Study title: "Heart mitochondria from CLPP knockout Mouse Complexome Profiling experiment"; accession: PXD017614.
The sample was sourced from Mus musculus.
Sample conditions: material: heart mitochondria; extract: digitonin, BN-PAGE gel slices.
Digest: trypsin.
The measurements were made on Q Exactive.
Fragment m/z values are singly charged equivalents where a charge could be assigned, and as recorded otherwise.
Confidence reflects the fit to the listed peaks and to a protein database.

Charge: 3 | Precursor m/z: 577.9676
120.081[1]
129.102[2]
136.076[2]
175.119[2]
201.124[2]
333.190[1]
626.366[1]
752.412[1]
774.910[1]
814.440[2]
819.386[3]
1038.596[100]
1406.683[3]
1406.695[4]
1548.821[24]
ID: RILGADTSVDLEETGR (0.90)
Modified residues: none | Formula: C71H122N22O28 | Calculated monoisotopic mass: 1730.8799 Da | Matched intensity: 6% | Backbone bonds with an ion: 5 of 15 | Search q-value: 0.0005 | Species: Mus musculus | Peptide ends: one end was not made by the enzyme
What each peak is:
175.119 → y(1)
333.190 → y(3)
819.386 → y(7)
626.366 → b(6)
814.440 → b(8)